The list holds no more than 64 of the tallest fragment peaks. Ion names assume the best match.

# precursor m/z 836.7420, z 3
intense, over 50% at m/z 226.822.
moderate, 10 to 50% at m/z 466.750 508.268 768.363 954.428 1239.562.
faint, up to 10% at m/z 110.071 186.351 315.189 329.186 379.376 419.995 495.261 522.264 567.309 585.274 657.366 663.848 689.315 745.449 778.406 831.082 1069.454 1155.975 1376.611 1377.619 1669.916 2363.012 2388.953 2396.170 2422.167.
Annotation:
ion	m/z
y7	768.363
y9 +AD	954.428
y10 +D	1069.454
y12 +GL	1239.562
y13 +H	1376.611
b3 +[+304.2071]-NTH	657.366
b3^2	329.186
b5^2 +FQ	466.750
b9^2	663.848
b6-H2O^2	508.268
immonium H	110.071
y13 M+1	1377.619
Hits:
- [+304.2071]-NTHFQTVHGLDADGQYSSAR | 0.90
Mods: a TMTpro tag on the N-terminus | Elemental formula: C101[13C]7H163N31[15N]2O36 | Calculated mass: 2507.2114 Da | Error: -2.9 ppm | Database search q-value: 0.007 | Neutral mass: 2507.204 Da | Order not shown by the fragments: N1-H3, F4-Q5, T6-V7, A12-D13, G14-R20

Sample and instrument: The proteins were cleaved with trypsin. These spectra were measured on Orbitrap Fusion Lumos.